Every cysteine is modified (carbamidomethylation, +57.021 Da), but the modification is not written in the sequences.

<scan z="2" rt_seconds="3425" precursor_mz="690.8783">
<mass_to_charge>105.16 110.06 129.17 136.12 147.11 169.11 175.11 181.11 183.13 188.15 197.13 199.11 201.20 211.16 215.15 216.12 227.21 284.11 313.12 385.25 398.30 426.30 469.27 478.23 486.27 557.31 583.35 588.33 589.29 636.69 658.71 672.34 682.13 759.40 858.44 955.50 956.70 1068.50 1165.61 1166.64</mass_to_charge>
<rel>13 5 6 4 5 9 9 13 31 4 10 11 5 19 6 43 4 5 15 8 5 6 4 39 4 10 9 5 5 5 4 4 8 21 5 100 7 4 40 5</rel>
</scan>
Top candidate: SQPLPVSDATPLR, high
PTMs: none
Bond coverage: 10 of 12
Cleavage: one end was not made by the enzyme
Stretches of unproven order: S1-Q2, P11-L12
Labelled peaks:
y1 175.11
a2 188.15
b2-NH3 199.11
b2 216.12
b3 313.12
y3 385.25
a4 398.30
b4 426.30
y9++ 478.23
y4 486.27
y5 557.31
y11++ 583.35
y6 672.34
precursor-H2O++ 682.13
y7 759.40
y8 858.44
y9 955.50
y9 isotope 956.70
y10 1068.50
y11 1165.61
y11 isotope 1166.64

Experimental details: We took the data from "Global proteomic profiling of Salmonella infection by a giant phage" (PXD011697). Origin (species): Salmonella phage SPN3US. The sample: material: cells; medium: M9CA medium with glucose. Digested with trypsin. The spectra were recorded on Orbitrap Fusion Lumos. Fragment tolerance: 0.5 m/z.